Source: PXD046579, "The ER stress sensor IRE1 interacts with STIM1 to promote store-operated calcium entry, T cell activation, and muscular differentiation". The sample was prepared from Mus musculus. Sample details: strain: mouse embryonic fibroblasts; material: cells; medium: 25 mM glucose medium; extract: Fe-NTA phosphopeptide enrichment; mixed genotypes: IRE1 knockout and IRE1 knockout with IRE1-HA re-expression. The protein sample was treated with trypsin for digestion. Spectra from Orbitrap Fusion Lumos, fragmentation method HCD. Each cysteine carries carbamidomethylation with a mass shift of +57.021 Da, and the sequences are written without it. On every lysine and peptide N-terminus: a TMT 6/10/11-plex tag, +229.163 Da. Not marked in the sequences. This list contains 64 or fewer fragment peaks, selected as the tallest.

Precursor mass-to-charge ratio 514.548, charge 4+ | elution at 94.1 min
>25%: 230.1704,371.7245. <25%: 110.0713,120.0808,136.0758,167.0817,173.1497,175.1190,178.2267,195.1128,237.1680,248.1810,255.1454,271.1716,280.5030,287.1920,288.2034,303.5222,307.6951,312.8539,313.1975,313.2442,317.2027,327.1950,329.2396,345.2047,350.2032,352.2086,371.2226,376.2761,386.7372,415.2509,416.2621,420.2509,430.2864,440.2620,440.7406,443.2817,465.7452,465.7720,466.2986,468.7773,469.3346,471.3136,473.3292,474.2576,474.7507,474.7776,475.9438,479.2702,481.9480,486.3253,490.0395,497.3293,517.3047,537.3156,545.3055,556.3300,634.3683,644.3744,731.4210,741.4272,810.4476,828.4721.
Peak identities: 175.1190 (y1 +R), 440.2620 (y4 +PAP), 537.3156 (y5 +P), 634.3683 (y6 +P), 731.4210 (y7 +P), 828.4721 (y8 +P), 307.6951 (b3++ +RID), 371.7245 (b4++ +Q), 420.2509 (b5++ +P), 468.7773 (b6++ +P), 517.3047 (b7++ +P), 255.1454 (y2-NH3), 230.1704 (intact tag)
Possible identities:
  RIDQPPPPPPPPPPAPR (almost certain)
Backbone bonds with an ion: 11 of 16
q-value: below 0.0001
Protein match: Disabled homolog 2-interacting protein (Dab2ip, Q3UHC7)
Neutral mass: 2054.163 Da
Order not fixed by the main ion series: R1-D3, P14-P16